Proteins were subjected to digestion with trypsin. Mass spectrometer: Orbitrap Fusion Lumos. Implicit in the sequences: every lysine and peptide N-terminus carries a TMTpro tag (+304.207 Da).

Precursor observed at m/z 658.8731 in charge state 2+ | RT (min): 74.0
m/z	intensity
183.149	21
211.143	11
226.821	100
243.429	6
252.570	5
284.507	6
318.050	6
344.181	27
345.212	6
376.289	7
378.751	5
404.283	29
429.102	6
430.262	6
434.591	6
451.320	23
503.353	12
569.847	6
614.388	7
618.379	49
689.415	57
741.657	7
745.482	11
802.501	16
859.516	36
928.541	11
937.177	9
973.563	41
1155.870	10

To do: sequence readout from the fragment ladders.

Charge 2+ and m/z 658.8731 put the neutral mass of the precursor at 1315.732 Da.

From the N-terminus, the b series, with one proton (1.007) as its origin:
b1 404.283: +403.276 = V with the terminal +304.21
b2 503.353: +99.070 = V
b3 618.379: +115.026 = D
b4 689.415: +71.036 = A
b5 802.501: +113.086 = L/I
b6 859.516: +57.015 = G
b7 973.563: +114.047 = N
Remainder from the last b ion to MH+ minus water: 325.17 = an unresolved gap

Reading, N- to C-terminus: VVDALGN(325.17 Da) (unresolved stretches are given as masses). Read L as L or I.

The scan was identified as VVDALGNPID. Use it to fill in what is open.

PID accounts for the 325.17 gap (calc. 325.164).
Peptide mass: 1315.731 Da (calculated).

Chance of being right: 0.99
Fragment matches: {"183.149": "int PI-CO", "211.143": "int PI", "344.181": "y3", "376.289": "a1", "404.283": "b1", "503.353": "b2", "618.379": "b3", "689.415": "b4", "802.501": "b5", "859.516": "b6", "973.563": "b7"}